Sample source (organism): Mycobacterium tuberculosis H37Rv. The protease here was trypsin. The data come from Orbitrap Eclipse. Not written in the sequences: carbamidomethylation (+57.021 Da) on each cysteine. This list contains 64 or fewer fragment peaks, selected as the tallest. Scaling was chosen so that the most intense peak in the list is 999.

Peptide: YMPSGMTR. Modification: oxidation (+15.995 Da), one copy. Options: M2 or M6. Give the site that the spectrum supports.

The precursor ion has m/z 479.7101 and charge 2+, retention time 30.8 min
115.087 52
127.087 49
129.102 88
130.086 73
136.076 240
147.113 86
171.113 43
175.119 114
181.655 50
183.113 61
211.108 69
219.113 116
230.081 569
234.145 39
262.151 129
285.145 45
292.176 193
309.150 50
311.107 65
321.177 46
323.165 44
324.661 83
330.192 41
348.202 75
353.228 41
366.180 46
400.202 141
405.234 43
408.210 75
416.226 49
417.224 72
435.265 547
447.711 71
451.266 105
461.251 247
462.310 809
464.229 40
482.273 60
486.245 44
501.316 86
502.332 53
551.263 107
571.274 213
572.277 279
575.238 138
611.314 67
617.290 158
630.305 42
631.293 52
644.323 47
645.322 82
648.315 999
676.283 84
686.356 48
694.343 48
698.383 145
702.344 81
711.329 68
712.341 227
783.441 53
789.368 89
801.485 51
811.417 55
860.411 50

M2 fits y6(2+) at 324.661, y5 at 551.263 and y6 at 648.315; the alternative, M6, fails to. The site is M2: YM(+15.99)PSGMTR.

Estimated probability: 98%
Fragment annotation: {"imm(Y)": 136.076, "y1": 175.119, "b2": 311.107, "y6(2+)": 324.661, "prec-64(2+)": 447.711, "y4": 464.229, "y5": 551.263, "y6-18": 630.305, "y6-17": 631.293, "y6": 648.315}